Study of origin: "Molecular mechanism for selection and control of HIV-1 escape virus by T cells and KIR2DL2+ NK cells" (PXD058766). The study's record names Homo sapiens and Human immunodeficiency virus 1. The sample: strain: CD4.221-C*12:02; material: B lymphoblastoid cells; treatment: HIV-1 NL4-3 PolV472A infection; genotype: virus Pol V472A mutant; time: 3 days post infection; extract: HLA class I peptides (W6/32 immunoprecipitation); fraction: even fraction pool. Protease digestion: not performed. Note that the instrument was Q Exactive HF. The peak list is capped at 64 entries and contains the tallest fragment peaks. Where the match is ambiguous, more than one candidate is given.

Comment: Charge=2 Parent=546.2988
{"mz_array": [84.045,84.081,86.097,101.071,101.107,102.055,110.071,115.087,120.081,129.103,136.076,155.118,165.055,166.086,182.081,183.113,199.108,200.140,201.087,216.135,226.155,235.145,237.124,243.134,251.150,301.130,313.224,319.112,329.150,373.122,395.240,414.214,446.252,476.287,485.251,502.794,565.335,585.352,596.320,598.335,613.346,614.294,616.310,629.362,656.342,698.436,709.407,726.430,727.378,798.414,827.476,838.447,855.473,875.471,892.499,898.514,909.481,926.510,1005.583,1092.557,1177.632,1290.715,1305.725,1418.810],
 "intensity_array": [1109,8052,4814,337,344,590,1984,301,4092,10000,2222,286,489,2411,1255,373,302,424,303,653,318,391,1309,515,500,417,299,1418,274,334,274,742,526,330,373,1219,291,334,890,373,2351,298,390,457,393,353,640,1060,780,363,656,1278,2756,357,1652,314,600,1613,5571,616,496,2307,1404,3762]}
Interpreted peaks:
84.05  imm E-H2O
84.08  imm K-NH3
86.10  imm L/I
101.11  a1+
102.06  imm E
110.07  imm H
120.08  imm F
136.08  imm Y
166.09  y1+
183.11  b2-NH3+
200.14  b2+
237.12  y2+
313.22  b3+
414.21  int. IYH
476.29  b4+
485.25  int. AIYH
585.35  a5+
596.32  b5-NH3+
613.35  b5+
616.31  y5+
698.44  a6+
709.41  b6-NH3+
726.43  b6+
827.48  a7+
838.45  b7-NH3+
855.47  b7+
898.51  a8+
909.48  b8-NH3+
926.51  b8+
Peptide: KAIYHLEAF, probability 99%
Intensity explained: 52%; Protein: Replication factor C subunit 3 (RFC3, P40938); Residues: 327-335; Protein's organism: Homo sapiens; Measured neutral mass: 1090.583 Da; Order not fixed by the main ion series: K1-A2